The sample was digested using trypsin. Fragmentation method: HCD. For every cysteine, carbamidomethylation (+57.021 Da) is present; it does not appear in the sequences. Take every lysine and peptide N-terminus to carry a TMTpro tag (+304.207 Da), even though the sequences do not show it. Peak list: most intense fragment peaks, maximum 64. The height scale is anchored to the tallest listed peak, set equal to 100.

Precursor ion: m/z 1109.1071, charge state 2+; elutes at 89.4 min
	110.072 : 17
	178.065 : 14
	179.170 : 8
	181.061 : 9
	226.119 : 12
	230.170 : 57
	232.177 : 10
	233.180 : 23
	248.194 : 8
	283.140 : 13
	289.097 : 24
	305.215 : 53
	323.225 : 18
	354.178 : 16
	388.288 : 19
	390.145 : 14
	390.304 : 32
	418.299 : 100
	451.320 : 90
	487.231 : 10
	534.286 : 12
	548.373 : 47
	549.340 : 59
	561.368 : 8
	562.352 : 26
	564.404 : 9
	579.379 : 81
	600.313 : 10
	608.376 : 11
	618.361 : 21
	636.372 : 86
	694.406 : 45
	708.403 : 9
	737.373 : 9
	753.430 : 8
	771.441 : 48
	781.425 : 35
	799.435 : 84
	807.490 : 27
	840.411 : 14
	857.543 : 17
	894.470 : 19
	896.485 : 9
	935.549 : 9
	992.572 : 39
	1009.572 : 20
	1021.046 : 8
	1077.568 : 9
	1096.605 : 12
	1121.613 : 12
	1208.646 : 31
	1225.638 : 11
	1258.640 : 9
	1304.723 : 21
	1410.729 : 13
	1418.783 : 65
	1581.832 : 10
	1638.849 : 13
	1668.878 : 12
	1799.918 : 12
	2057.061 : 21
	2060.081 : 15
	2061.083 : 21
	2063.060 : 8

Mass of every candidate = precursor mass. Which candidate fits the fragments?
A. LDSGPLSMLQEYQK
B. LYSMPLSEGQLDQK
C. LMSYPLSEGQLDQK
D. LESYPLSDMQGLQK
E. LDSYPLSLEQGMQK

Answer: C
For the b and y ions, the match counts are 6 for A, 18 for B, 22 for C, 5 for D and 6 for E.

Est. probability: 99%
Fragment assignments:
cleaved tag 305.215
a1 390.304
b1 418.299
y1 451.320
b2 549.340
y2-H2O 561.368
y2-NH3 562.352
y2 579.379
a3 608.376
b3-H2O 618.361
b3 636.372
y3 694.406
a4 771.441
b4-H2O 781.425
b4 799.435
y4 807.490
b5 896.485
y5 935.549
y6 992.572
b6 1009.572
b7 1096.605
y7 1121.613
y8 1208.646
b8 1225.638
b10 1410.729
y10 1418.783
y11 1581.832
b12 1638.849
y12 1668.878
y13 1799.918